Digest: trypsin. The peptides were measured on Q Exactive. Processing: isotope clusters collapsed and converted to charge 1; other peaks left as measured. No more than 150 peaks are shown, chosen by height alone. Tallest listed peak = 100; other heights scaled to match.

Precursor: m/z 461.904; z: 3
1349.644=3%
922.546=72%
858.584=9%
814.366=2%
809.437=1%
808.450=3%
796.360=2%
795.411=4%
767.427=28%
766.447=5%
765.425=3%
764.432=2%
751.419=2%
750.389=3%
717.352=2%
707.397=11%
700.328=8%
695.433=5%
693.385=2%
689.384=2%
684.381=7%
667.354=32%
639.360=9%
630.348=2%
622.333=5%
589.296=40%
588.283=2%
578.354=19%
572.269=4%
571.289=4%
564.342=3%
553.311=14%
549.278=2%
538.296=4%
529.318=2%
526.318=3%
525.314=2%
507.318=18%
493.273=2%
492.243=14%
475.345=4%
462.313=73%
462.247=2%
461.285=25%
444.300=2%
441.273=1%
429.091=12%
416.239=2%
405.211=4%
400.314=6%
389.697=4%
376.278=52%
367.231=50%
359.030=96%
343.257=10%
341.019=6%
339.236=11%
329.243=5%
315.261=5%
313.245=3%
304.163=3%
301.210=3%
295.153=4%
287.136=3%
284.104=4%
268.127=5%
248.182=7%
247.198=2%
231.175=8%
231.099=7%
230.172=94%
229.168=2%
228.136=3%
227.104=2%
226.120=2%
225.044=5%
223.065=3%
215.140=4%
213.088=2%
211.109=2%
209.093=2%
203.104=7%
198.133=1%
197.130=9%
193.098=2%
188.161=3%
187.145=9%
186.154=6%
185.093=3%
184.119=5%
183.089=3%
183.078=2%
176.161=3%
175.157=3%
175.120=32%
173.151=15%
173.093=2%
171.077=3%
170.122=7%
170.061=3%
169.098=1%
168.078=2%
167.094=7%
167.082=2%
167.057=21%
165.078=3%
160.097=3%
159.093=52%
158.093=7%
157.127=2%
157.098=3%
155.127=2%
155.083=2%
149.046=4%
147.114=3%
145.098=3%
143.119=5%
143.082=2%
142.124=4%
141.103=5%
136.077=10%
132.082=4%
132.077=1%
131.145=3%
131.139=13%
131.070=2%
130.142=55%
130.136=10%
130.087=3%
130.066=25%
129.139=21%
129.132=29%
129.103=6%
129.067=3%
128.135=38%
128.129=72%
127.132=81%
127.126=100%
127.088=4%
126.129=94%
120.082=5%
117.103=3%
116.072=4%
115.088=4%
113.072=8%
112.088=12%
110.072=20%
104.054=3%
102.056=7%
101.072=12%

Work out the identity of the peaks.
175.12 y1, 304.16 y2, 405.21 y3, 492.24 y4, 589.30 y5, 295.15 y5++, 717.35 y6, 367.23 b1, 184.12 b1++, 553.31 b2, 667.35 b3, 795.41 b4, 158.09 y1-NH3, 287.14 y2-NH3, 571.29 y5-H2O, 572.27 y5-NH3, 700.33 y6-NH3, 814.37 y7-NH3, 389.70 b4-NH3++, 339.24 a1, 525.31 a2, 639.36 a3, 101.07 immonium Q, 102.06 immonium E, 110.07 immonium H, 112.09 immonium R-NH3, 159.09 immonium W, 230.17 whole tag, 126.13 reporter, 127.13 reporter, 127.13 reporter, 128.13 reporter, 128.14 reporter, 129.13 reporter, 129.14 reporter, 130.14 reporter, 130.14 reporter, 131.14 reporter, 131.15 reporter, 160.10 immonium W iso1, 231.18 whole tag iso1

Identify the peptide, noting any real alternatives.
1) [+229.1629]-HWNQPSTER, 99%

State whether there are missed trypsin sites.
Count: 0.

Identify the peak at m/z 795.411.
The signal at m/z 795.411 is annotated b4: the first 4 residues (HWNQ), charge 1+.

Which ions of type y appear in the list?
y1, y2, y3, y4, y5 and y6.